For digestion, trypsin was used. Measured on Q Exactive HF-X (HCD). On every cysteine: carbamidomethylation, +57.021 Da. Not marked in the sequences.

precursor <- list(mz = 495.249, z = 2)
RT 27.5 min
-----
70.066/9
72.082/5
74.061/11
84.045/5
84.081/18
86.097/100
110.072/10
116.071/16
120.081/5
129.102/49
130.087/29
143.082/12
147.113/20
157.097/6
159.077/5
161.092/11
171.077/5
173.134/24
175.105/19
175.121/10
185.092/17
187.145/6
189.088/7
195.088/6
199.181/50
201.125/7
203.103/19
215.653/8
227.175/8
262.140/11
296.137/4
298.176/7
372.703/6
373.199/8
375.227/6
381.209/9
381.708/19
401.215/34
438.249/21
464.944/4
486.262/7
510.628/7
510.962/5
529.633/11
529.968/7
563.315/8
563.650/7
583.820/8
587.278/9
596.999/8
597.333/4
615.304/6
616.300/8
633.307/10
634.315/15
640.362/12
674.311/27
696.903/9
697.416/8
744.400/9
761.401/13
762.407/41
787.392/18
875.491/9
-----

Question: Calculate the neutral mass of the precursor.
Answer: The neutral mass is 988.483 Da, from (m/z − 1.00728) × 2.

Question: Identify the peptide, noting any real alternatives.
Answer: TTLSADPER
Probability: 0.99
Lower-ranked matches: -

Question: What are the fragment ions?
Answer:
175.121,y1
401.215,y3
587.278,y5
674.311,y6
787.392,y7
203.103,b2
185.092,b2-H2O
298.176,b3-H2O
74.061,a1
175.105,a2
70.066,imm P
84.045,imm E-H2O
86.097,imm L/I

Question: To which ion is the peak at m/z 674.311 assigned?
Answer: The signal at m/z 674.311 is annotated y6: the last 6 residues (SADPER), charge 1+.

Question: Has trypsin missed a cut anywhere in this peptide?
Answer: Missed sites: 0.